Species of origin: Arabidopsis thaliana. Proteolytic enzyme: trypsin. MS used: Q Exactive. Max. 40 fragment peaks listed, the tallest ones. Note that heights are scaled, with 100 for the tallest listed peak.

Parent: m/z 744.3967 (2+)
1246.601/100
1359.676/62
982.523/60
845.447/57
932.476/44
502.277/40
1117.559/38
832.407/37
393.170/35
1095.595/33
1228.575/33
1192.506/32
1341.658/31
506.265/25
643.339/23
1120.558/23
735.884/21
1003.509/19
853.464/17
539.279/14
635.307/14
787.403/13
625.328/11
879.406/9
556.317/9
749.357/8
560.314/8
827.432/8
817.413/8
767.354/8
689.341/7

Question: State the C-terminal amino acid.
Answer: Lysine (K)

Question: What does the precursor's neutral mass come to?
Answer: With 1.00728 as the proton mass, (m/z − 1.00728) × 2 = 1486.779 Da.

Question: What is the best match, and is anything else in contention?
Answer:
* KLENASPLEIMDK (prob. 99%)

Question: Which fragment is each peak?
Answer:
mz,ion
506.265,y4
539.279,b5-NH3
556.317,b5
625.328,b6-H2O
635.307,y5
643.339,b6
735.884,parent-NH3^2+
827.432,y7-H2O
845.447,y7
853.464,b8
932.476,y8
982.523,b9
1003.509,y9
1095.595,b10
1117.559,y10
1228.575,y11-H2O
1246.601,y11
1341.658,b12
1359.676,y12

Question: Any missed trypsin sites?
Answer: 1, on the C-terminal side of K1.

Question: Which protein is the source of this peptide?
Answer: 5'-adenylylsulfate reductase 1, chloroplastic (APR1, P92979), residues 99 to 111 (shared; other genes: 2).

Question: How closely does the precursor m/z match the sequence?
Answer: Since the calculated m/z is 744.3923, the error works out to +5.9 ppm.

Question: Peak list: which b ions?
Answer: b5, b6, b8, b9, b10 and b12.